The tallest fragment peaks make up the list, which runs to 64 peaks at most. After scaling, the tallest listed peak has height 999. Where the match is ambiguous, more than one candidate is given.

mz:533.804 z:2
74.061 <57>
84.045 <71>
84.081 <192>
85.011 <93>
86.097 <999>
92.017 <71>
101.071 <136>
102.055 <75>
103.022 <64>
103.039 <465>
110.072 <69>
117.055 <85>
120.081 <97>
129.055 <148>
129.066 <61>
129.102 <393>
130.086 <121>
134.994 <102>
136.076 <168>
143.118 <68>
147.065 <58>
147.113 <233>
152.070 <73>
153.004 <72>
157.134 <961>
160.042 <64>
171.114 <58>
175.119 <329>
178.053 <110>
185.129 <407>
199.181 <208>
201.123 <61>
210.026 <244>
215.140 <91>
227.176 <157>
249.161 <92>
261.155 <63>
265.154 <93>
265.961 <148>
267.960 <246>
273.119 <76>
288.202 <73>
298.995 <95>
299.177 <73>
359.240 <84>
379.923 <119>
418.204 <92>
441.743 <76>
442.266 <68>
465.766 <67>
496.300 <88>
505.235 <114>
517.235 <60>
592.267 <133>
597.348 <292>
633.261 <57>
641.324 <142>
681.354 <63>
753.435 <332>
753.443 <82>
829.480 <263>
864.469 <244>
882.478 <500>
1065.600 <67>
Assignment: AIEGVTHALR, 99%
Modifications: none
Formula: C46H79N15O14
Explained intensity: 45%
Bond coverage: 7 of 9
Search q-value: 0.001
Taxon: Saccharomyces cerevisiae
Neutral mass: 1065.593 Da
Termini: one end was not made by the enzyme
Stretches of unproven order: A1-I2, G4-V5
Assigned peaks: Imm-T 74.061, Imm-E-H2O 84.045, Imm-L/I 86.097, Imm-E 102.055, Imm-H 110.072, a2 157.134, y1 175.119, b2 185.129, int. VT 201.123, y2 288.202, y5++ 299.177, y3 359.240, y8++ 441.743, y4 496.300, y5 597.348, y7 753.435, y8-H2O 864.469, y8 882.478

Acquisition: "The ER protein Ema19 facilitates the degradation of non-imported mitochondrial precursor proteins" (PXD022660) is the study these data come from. The study covers Chlamydomonas reinhardtii and Saccharomyces cerevisiae. Proteolysis: trypsin. Spectra from Q Exactive HF. Processing: isotope clusters collapsed and converted to charge 1; other peaks left as measured.